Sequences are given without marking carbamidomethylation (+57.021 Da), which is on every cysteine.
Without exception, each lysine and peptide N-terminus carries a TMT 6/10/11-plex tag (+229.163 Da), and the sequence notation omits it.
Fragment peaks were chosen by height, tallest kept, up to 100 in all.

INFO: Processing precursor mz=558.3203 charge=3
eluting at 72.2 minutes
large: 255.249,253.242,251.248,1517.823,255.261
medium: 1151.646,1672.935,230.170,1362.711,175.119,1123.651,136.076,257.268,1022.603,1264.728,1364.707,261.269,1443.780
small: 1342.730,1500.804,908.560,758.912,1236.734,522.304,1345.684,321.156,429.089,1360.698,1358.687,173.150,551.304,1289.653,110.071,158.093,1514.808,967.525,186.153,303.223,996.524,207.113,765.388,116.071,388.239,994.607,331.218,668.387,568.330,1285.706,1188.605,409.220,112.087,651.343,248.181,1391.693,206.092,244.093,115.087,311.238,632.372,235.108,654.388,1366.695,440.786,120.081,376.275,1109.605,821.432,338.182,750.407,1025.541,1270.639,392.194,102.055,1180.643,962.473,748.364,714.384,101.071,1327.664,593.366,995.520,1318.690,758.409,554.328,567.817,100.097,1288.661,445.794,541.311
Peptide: TGYKNELAYR
Confidence: 99%
Mods: only the fixed ones; Theoretical neutral mass: 1671.9350 Da; Taxon: Cyprinodon variegatus
Identified fragments: 102.06 (imm E); 112.09 (imm R-NH3); 136.08 (imm Y); 158.09 (y1-NH3); 175.12 (y1); 230.17 (tag ion); 303.22 (a1); 321.16 (y2-NH3); 331.22 (b1); 338.18 (y2); 388.24 (b2); 392.19 (y3-NH3); 409.22 (y3); 522.30 (y4); 551.30 (b3); 567.82 (b6-NH3++); 651.34 (y5); 668.39 (b8++); 748.36 (y6-NH3); 765.39 (y6); 908.56 (b4); 994.61 (a5); 1022.60 (b5); 1123.65 (a6); 1151.65 (b6); 1236.73 (a7); 1264.73 (b7); 1285.71 (y8); 1342.73 (y9); 1672.94 (prec)

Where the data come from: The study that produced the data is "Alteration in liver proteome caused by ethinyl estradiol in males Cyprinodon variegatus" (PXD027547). Species sampled: Cyprinodon variegatus. Sample details: run type: fraction series; material: liver; sex: male; TMT mix: 5 ethinyl estradiol 100 ng/L pools and 5 solvent control (DMSO) pools; time: 7 days exposure. The enzyme used for digestion was trypsin. Recorded on LTQ Orbitrap Elite.